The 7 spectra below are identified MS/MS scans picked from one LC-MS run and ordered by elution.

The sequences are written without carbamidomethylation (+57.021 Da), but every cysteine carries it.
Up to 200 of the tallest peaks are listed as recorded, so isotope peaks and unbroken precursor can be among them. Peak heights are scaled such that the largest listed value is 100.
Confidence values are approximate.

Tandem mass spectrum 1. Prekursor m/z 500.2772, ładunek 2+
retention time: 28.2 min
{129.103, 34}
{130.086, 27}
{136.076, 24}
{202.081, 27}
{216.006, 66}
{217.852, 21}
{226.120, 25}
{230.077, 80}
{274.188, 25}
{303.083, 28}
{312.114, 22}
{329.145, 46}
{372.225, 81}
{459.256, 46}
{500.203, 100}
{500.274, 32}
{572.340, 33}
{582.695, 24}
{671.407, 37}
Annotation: 372.23 [y3] | 459.26 [y4] | 572.34 [y5] | 671.41 [y6] | 230.08 [b2] | 329.15 [b3] | 129.10 [y1-H2O] | 130.09 [y1-NH3] | 202.08 [a2] | 500.27 [parent++] | 226.12 [internal PQ]
Peptide call: NDVVISPQK
Posterior probability: 99%
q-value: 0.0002; Order not shown by the fragments: N1-D2, P7-K9

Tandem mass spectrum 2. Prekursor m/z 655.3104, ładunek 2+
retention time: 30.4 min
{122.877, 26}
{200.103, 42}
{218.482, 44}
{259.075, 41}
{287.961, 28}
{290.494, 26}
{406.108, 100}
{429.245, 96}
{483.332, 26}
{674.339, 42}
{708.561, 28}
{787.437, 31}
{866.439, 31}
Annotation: 429.25 [y5] | 674.34 [y8] | 787.44 [y9] | 259.08 [b2-H2O] | 406.11 [b3-H2O]
Peptide call: EM(ox)M(ox)VITGSPGAGK
Posterior probability: 90%
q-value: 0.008; Order not shown by the fragments: E1-V4, T6-S8, P9-K13

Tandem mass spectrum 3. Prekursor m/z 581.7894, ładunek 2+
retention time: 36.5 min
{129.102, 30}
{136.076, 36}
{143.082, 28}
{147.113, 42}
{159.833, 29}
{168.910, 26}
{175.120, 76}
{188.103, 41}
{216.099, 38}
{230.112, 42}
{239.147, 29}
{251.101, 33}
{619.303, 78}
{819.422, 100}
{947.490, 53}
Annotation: 175.12 [y1] | 619.30 [y5] | 819.42 [y7] | 947.49 [y8] | 216.10 [b2] | 188.10 [a2] | 230.11 [internal TQ]
Peptide call: NTQSIEESVR
Posterior probability: 90%
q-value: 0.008; Order not shown by the fragments: N1-T2, S4-I5, E6-V9

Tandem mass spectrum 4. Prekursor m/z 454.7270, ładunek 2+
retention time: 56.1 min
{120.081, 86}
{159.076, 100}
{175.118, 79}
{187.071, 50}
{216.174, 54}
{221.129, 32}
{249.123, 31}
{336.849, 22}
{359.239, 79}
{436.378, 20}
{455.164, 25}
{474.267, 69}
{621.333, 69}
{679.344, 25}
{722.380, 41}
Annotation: 175.12 [y1] | 359.24 [y3] | 474.27 [y4] | 621.33 [y5] | 722.38 [y6] | 187.07 [b2] | 159.08 [a2] | 221.13 [internal TF-CO] | 249.12 [internal TF] | 120.08 [imm(F)]
Peptide call: DATFDALR
Posterior probability: 99%
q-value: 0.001; Order not shown by the fragments: D1-A2, A6-L7

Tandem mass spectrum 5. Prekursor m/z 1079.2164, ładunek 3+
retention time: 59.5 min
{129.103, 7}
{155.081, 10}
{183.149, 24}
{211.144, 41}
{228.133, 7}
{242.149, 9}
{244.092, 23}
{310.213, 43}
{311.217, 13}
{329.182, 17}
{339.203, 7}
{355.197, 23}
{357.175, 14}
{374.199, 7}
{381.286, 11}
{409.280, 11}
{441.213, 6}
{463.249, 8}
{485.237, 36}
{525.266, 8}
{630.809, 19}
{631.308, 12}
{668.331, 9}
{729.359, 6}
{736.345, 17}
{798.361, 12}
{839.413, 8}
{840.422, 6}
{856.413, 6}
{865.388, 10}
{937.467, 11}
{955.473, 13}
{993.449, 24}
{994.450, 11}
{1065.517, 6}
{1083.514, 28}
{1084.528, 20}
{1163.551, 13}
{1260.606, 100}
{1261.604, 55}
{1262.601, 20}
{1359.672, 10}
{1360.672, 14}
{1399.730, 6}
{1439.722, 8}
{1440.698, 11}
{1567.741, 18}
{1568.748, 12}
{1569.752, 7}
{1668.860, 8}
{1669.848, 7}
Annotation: 463.25 [y4] | 736.35 [y7] | 865.39 [y8] | 993.45 [y10] | 1163.55 [y12] | 1260.61 [y13] | 630.81 [y13++] | 1359.67 [y14] | 1668.86 [y17] | 244.09 [b3] | 357.18 [b4] | 485.24 [b5] | 839.41 [b8] | 1439.72 [b14] | 1567.74 [b15] | 129.10 [y1-H2O] | 329.18 [a4] | 155.08 [internal PG] | 183.15 [internal PL-CO] | 211.14 [internal PL] | 228.13 [internal VQ] | 242.15 [internal LQ] | 310.21 [internal PLV] | 339.20 [internal LQP] | 355.20 [internal PEK] | 409.28 [internal PLVV] | 525.27 [internal PGLGAE] | 311.22 [internal PLV 13C] | 631.31 [y13++ 13C] | 840.42 [b8 13C] | 994.45 [y10 13C] | 1261.60 [y13 13C] | 1262.60 [y13 13C2] | 1360.67 [y14 13C] | 1568.75 [b15 13C] | 1569.75 [b15 13C2]
Peptide call: AGDLQPEKPSESTVQPLVVPGLGAESADTSQK
Posterior probability: 90%
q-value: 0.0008; Order not shown by the fragments: A1-D3, P6-K8, P9-V14, P16-V18, G21-L22, G23-A24, S26-D28, T29-K32

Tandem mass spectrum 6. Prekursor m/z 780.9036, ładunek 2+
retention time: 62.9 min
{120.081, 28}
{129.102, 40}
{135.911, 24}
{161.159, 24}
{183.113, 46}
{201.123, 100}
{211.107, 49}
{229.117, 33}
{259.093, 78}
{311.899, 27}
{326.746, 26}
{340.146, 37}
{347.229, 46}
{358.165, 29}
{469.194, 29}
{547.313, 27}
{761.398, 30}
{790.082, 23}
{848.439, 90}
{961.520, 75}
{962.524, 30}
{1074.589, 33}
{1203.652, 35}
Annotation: 347.23 [y3] | 547.31 [y5] | 761.40 [y7] | 848.44 [y8] | 961.52 [y9] | 1074.59 [y10] | 1203.65 [y11] | 229.12 [b2] | 358.17 [b3] | 129.10 [y1-H2O] | 211.11 [b2-H2O] | 340.15 [b3-H2O] | 469.19 [b4-H2O] | 201.12 [a2] | 259.09 [internal EE] | 962.52 [y9 13C]
Peptide call: EVEELLSVDAESLK
Posterior probability: 99%
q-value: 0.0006; Order not shown by the fragments: E1-V2, V8-D9, A10-E11, S12-K14

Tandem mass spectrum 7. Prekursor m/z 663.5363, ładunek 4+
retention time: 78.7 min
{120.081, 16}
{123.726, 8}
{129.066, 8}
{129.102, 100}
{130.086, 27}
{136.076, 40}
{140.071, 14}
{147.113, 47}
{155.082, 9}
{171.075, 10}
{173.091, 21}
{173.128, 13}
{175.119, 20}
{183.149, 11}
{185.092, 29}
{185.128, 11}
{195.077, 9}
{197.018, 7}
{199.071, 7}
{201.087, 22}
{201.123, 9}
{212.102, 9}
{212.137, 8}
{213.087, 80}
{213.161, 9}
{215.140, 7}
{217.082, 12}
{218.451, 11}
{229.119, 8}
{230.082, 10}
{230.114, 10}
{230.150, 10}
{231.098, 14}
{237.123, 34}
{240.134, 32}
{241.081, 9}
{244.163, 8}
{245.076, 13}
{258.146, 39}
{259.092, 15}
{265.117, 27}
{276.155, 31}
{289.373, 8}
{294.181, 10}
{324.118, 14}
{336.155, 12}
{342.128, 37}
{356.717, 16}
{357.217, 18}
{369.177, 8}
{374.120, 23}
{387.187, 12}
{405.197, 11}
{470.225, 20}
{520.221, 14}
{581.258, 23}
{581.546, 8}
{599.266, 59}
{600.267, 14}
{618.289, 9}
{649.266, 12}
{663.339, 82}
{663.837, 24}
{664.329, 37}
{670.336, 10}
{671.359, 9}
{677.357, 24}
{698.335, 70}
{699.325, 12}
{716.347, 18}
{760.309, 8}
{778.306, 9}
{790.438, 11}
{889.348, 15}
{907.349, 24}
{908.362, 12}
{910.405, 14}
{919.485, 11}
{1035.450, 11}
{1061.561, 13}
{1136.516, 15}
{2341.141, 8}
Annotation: 147.11 [y1] | 276.16 [y2] | 405.20 [y3] | 520.22 [y4] | 649.27 [y5] | 778.31 [y6] | 907.35 [y7] | 1035.45 [y8] | 231.10 [b2] | 716.35 [b6] | 129.10 [y1-H2O] | 130.09 [y1-NH3] | 258.15 [y2-H2O] | 387.19 [y3-H2O] | 760.31 [y6-H2O] | 889.35 [y7-H2O] | 213.09 [b2-H2O] | 342.13 [b3-H2O] | 470.23 [b4-H2O] | 599.27 [b5-H2O] | 698.34 [b6-H2O] | 699.33 [b6-NH3] | 910.41 [b8-H2O] | 173.09 [internal EA-CO] | 201.09 [internal EA] | 201.12 [internal EV-CO] | 217.08 [internal DE-CO] | 229.12 [internal EV] | 230.15 [internal TK] | 241.08 [internal EE-H2O] | 245.08 [internal DE] | 259.09 [internal EE] | 374.12 [internal DEE] | 600.27 [b5-H2O 13C]
Peptide call: ETEKEVPDEEAEETKEEEDEEK
Posterior probability: 99%
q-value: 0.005; Order not shown by the fragments: E1-T2, E3-V6, P7-T14

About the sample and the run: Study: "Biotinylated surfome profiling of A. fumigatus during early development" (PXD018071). The sample analysed here came from Aspergillus fumigatus CEA10. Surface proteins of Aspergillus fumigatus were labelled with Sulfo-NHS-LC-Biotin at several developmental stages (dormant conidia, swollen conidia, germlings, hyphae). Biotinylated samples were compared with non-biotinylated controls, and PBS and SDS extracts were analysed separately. The sample: strain: CEA10; extract: SDS buffer extract. Proteolytic enzyme: trypsin. Instrument | Q Exactive HF.